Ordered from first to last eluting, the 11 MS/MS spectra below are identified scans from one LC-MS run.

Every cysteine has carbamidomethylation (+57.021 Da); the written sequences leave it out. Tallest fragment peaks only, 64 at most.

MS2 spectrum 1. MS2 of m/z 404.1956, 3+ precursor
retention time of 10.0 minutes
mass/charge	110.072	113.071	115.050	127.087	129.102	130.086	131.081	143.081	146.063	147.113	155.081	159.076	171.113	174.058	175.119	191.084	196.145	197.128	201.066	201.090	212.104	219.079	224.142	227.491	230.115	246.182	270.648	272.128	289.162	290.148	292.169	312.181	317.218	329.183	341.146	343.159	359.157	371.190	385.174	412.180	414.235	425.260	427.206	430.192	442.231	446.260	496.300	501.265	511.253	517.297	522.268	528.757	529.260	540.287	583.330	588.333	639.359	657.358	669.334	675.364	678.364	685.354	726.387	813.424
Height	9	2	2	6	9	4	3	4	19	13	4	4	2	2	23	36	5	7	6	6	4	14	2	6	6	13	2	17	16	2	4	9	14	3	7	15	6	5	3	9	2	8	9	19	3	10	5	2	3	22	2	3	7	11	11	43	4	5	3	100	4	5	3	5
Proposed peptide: GPGGESSVIHDR
Probability: 90%
Modified residues: none; Calculated mass: 1209.5738 Da; Precursor mass error: -7.3 ppm; Bonds covered: 9 of 11; Order taken from the database: G1-P2, G4-E5
Peaks accounted for: 110.072 imm H, 127.087 a_2, 155.081 b_2, 175.119 y_1, 212.104 b_3, 270.648 y_4^2+, 290.148 y_2, 427.206 y_3, 522.268 y_4-H2O, 528.757 y_10^2+, 540.287 y_4, 639.359 y_5, 726.387 y_6, 813.424 y_7

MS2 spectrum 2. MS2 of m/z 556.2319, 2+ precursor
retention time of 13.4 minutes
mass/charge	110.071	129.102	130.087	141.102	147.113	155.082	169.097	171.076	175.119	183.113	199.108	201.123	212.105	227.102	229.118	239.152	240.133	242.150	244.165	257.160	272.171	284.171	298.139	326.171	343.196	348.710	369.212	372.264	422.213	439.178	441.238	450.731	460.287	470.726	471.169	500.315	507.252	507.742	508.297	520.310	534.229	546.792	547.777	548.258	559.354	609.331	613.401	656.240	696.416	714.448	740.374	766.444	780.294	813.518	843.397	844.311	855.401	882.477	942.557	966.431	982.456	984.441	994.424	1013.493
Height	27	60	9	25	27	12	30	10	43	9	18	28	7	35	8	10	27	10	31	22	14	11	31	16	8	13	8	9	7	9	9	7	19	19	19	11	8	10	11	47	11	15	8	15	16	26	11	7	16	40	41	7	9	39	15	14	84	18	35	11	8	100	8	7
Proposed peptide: LGPGMSDM[+15.9949]CK
Probability: 85%
Modified residues: oxidation on M8; Calculated mass: 1110.4508 Da; Precursor mass error: -1.4 ppm; Bonds covered: 3 of 9; Order taken from the database: L1-P3, G4-M5, S6-C9
Peaks accounted for: 129.102 y_1-H2O, 130.087 y_1-NH3, 147.113 y_1, 656.240 y_5, 844.311 y_7

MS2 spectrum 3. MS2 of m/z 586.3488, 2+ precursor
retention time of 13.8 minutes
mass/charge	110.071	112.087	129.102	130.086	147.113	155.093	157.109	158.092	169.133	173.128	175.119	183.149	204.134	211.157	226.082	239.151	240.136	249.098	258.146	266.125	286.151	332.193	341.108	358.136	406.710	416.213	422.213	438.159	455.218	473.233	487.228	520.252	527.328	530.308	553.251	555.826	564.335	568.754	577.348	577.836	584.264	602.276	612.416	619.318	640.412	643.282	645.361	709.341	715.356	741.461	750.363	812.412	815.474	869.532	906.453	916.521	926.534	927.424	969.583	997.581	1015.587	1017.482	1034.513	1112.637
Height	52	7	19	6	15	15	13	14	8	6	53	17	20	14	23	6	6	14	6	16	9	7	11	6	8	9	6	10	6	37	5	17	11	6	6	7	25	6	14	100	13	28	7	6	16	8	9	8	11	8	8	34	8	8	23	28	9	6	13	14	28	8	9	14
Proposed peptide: RVTGIITQGAR
Probability: 99%
Modified residues: none; Calculated mass: 1170.6833 Da; Precursor mass error: -0.2 ppm; Bonds covered: 9 of 10; Order taken from the database: G4-I5
Peaks accounted for: 112.087 imm R-NH3, 157.109 y_1-H2O, 158.092 y_1-NH3, 175.119 y_1, 239.151 b_2-NH3, 240.136 int. VTG-H2O, 258.146 int. VTG, 286.151 y_3-NH3, 527.328 b_5, 577.348 precursor-H2O^2+, 577.836 precursor-NH3^2+, 612.416 a_6, 640.412 b_6, 645.361 y_6, 741.461 b_7, 815.474 y_8, 869.532 b_8, 916.521 y_9, 926.534 b_9, 969.583 a_10, 997.581 b_10, 1015.587 y_10
Probably co-isolated: ENDPIEGPDGK/2 at m/z 585.77, with 147.113 y_1, 204.134 y_2, 416.213 y_4, 473.233 y_5, 602.276 y_6, 715.356 y_7, 812.412 y_8

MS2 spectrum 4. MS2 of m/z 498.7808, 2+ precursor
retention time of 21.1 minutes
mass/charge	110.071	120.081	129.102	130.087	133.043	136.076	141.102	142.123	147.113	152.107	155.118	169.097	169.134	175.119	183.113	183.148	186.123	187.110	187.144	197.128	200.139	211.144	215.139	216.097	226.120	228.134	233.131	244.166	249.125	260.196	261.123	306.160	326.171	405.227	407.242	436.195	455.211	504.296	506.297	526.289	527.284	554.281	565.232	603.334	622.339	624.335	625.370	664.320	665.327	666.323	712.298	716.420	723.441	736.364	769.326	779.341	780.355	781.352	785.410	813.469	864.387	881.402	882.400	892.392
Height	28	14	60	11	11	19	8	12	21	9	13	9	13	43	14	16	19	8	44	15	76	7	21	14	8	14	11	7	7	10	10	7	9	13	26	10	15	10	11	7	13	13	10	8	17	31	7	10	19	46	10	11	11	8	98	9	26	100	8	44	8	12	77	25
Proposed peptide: CLKTYAIK
Probability: 90%
Modified residues: only the fixed ones; Calculated mass: 995.5474 Da; Precursor mass error: -0.3 ppm; Bonds covered: 4 of 7; Order taken from the database: C1-L2, K3-Y5
Peaks accounted for: 129.102 y_1-H2O, 130.087 y_1-NH3, 133.043 a_1, 136.076 imm Y, 147.113 y_1, 260.196 y_2, 666.323 b_5, 723.441 y_6

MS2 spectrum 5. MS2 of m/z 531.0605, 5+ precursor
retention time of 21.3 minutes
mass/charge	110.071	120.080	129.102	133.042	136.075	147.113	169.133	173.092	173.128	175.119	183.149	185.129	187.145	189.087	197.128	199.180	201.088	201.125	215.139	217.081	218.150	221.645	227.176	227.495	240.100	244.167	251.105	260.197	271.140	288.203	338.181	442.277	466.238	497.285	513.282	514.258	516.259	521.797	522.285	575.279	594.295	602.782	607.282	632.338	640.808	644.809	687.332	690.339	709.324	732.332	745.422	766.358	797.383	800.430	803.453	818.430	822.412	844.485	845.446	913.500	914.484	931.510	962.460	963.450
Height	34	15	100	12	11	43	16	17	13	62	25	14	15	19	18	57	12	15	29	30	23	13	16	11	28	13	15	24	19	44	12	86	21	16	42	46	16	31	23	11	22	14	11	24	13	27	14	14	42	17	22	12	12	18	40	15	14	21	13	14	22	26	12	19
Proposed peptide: LLEGEDCKLPAHPCATECKPAVR
Probability: 90%
Modified residues: only the fixed ones; Calculated mass: 2650.2666 Da; Precursor mass error: -0.2 ppm; Bonds covered: 5 of 22; Order taken from the database: E3-L9, P10-H12, P13-K19, P20-V22
Peaks accounted for: 110.071 imm H, 133.042 imm C(cam), 175.119 y_1, 199.180 a_2, 221.645 y_4^2+, 227.176 b_2, 442.277 y_4, 644.809 y_11^2+, 797.383 y_14^2+
Probably co-isolated: KQSVEDILK/2 at m/z 530.31, with 147.113 y_1, 260.197 y_2, 687.332 b_6, 803.453 y_7, 913.500 b_8, 931.510 y_8

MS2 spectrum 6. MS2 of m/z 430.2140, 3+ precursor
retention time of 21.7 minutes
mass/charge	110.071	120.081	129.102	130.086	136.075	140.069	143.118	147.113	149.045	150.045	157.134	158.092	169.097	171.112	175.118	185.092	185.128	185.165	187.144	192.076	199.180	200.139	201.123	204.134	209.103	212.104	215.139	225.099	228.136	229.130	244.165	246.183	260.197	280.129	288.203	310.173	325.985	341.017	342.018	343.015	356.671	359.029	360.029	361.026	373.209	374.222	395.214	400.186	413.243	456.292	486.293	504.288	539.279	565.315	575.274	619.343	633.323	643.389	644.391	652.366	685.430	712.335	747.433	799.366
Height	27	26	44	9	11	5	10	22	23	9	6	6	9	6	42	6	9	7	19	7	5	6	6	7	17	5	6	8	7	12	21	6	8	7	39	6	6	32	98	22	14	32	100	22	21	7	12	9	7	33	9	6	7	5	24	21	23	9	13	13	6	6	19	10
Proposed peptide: QTFLSHGDDLR
Probability: 99%
Modified residues: none; Calculated mass: 1287.6208 Da; Precursor mass error: -0.5 ppm; Bonds covered: 5 of 10; Order taken from the database: Q1-L4, G7-D9
Peaks accounted for: 110.071 imm H, 120.081 imm F, 158.092 y_1-NH3, 175.118 y_1, 212.104 b_2-H2O, 288.203 y_2, 356.671 y_6^2+, 400.186 y_7^2+, 575.274 y_5, 712.335 y_6, 799.366 y_7
Probably co-isolated: GGIM[+15.9949]LPEK/2 at m/z 430.73, with 147.113 y_1, 228.136 b_3, 373.209 y_3, 486.293 y_4, 633.323 y_5

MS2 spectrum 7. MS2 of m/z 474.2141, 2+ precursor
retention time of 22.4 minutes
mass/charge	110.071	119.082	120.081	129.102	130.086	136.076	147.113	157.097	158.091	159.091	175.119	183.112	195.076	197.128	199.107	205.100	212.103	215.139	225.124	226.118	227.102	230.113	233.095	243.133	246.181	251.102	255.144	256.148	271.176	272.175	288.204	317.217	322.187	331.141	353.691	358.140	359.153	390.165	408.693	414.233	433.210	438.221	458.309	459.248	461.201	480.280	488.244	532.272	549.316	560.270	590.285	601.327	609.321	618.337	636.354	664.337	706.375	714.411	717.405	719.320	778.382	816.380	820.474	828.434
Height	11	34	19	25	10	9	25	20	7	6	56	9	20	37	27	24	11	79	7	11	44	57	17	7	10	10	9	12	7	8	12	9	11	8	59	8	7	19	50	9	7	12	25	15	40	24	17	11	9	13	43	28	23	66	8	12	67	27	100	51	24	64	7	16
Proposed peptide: MPEMHFR
Probability: 99%
Modified residues: none; Calculated mass: 946.4153 Da; Precursor mass error: -1.8 ppm; Bonds covered: 5 of 6; Order taken from the database: P2-E3
Peaks accounted for: 110.071 imm H, 120.081 imm F, 158.091 y_1-NH3, 175.119 y_1, 322.187 y_2, 358.140 b_3, 408.693 y_6^2+, 459.248 y_3, 590.285 y_4, 816.380 y_6

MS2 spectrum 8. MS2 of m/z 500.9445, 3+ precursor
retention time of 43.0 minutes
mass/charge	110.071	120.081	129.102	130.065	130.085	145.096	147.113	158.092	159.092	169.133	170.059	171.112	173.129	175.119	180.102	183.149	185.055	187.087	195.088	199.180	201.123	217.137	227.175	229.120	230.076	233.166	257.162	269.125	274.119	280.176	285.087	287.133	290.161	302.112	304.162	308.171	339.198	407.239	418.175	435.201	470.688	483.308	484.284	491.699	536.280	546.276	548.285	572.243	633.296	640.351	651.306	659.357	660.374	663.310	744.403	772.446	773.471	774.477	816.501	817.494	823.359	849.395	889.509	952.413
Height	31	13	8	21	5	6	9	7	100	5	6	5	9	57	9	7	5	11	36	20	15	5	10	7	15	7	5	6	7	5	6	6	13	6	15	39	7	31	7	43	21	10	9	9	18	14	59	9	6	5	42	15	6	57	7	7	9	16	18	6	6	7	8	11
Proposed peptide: LM[+15.9949]SSHLPIQLFAK
Probability: 90%
Modified residues: oxidation on M2; Calculated mass: 1499.8170 Da; Precursor mass error: -3.6 ppm; Bonds covered: 3 of 12; Order taken from the database: L1-H5, P7-A12
Peaks accounted for: 110.071 imm H, 120.081 imm F, 129.102 y_1-H2O, 130.085 y_1-NH3, 147.113 y_1, 201.123 y_2-NH3, 572.243 b_5, 816.501 y_7
Probably co-isolated: HGIVEDWDLMER/3 at m/z 500.57, with 175.119 y_1, 195.088 b_2, 304.162 y_2, 308.171 b_3, 407.239 b_4, 435.201 y_3, 536.280 b_5, 548.285 y_4, 651.306 b_6, 663.310 y_5, 849.395 y_6, 952.413 b_8

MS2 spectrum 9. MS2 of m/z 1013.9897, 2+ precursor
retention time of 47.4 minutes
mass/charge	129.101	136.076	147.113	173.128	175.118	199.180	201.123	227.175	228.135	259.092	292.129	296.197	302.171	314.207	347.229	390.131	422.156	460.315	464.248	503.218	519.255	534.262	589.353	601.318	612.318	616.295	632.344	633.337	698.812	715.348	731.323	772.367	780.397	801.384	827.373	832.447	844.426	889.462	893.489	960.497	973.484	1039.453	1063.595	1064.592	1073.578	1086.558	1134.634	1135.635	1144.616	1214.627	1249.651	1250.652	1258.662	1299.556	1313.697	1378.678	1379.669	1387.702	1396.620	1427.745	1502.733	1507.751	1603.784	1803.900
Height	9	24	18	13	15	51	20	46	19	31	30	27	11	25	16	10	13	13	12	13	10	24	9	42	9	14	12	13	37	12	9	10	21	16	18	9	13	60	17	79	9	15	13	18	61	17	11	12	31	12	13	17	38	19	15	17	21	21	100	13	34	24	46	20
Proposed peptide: EEYVQEDAGIIFVGSTNR
Probability: 99%
Modified residues: none; Calculated mass: 2025.9643 Da; Precursor mass error: +0.2 ppm; Bonds covered: 11 of 17; Order taken from the database: V4-Q5, G9-I10, G14-N17
Peaks accounted for: 136.076 imm Y, 175.118 y_1, 259.092 b_2, 422.156 b_3, 503.218 b_4-H2O, 534.262 y_5, 616.295 y_6-NH3, 633.337 y_6, 780.397 y_7, 893.489 y_8, 1063.595 y_10, 1134.634 y_11, 1135.635 y_11 13C, 1249.651 y_12, 1250.652 y_12 13C, 1378.678 y_13

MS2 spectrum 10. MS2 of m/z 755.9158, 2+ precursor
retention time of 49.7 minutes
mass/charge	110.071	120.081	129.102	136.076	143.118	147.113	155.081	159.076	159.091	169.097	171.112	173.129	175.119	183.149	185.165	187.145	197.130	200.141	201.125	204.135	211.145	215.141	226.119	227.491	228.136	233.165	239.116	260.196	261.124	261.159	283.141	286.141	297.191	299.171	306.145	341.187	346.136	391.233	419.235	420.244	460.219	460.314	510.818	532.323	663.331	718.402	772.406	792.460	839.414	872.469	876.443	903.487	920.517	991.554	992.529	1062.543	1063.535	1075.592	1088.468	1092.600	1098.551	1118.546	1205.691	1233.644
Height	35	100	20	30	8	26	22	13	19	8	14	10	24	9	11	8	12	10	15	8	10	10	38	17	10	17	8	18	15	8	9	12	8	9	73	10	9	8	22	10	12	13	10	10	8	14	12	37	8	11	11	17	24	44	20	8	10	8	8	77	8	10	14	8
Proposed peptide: TGFITAQGFQTVLK
Probability: 99%
Modified residues: none; Calculated mass: 1509.8191 Da; Precursor mass error: -1.4 ppm; Bonds covered: 9 of 13; Order taken from the database: T1-G2, G8-Q10, T11-V12
Peaks accounted for: 120.081 imm F, 129.102 y_1-H2O, 147.113 y_1, 159.076 b_2, 173.129 int. TV-CO, 201.125 int. TV, 233.165 int. FI-CO, 260.196 y_2, 261.159 int. FI, 306.145 b_3, 460.314 y_4, 792.460 y_7, 903.487 y_8-NH3, 920.517 y_8, 991.554 y_9, 1092.600 y_10, 1205.691 y_11

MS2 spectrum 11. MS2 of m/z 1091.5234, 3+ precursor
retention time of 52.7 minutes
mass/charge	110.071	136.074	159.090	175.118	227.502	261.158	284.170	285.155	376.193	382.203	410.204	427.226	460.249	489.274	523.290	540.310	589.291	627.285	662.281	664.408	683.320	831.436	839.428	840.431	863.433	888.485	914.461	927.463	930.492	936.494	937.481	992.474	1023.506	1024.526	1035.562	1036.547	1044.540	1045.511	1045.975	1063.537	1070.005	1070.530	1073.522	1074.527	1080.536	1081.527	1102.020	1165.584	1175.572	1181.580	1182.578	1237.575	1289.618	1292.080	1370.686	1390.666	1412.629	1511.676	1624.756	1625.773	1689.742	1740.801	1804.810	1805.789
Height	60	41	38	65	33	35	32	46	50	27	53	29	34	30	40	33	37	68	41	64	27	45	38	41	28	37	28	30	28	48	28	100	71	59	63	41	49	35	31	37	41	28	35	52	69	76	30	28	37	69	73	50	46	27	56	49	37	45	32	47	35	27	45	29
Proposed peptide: AAIGNLCVGDVITAIDGENTSNM[+15.9949]THLEAQNK
Probability: 90%
Modified residues: oxidation on M23; Calculated mass: 3271.5449 Da; Precursor mass error: +1.1 ppm; Bonds covered: 10 of 30; Order taken from the database: A1-N5, C7-V8, G9-V11, I12-I15, G17-T24, H25-L26, A28-Q29, N30-K31
Peaks accounted for: 110.071 imm H, 261.158 y_2, 285.155 int. IGN, 410.204 b_5-NH3, 427.226 b_5, 460.249 y_4, 523.290 b_6-NH3, 540.310 b_6, 589.291 y_5, 683.320 b_7-NH3, 839.428 y_7, 1070.530 b_11, 1102.020 y_20^2+, 1165.584 b_12-H2O, 1237.575 y_23^2+, 1689.742 y_15, 1804.810 y_16
Probably co-isolated: LNDHFPLVVWQTGSGTQTNMNVNEVISNR/3 at m/z 1090.87, with 175.118 y_1, 376.193 y_3, 489.274 y_4, 627.285 b_5, 930.492 y_8, 936.494 b_8, 1035.562 b_9, 1044.540 y_9, 1175.572 y_10, 1289.618 y_11, 1390.666 y_12

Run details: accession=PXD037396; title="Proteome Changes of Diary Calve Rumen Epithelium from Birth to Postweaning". The sample originates from Bos taurus. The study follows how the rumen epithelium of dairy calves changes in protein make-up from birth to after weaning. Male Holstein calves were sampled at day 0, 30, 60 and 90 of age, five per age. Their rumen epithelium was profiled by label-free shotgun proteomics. Conditions of this sample: strain: Holstein; material: rumen epithelium. Digestion of the proteins employed trypsin. Which instrument and fragmentation? Q Exactive HF and HCD.